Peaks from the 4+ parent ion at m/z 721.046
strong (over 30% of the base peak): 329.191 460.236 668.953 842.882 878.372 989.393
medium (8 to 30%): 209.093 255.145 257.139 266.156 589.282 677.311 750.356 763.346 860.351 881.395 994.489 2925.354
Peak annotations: nothing assigned
Possible peptides: unknown
Observed mass: 2880.155 Da

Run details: The sample analysed here came from Xenopus tropicalis. The sample: material: whole embryo lysate, soluble fraction; genotype: mink1 crispant; treatment: Cas9 with mink1 sgRNA injection; time: stage 10. Instrument: LTQ Orbitrap Elite.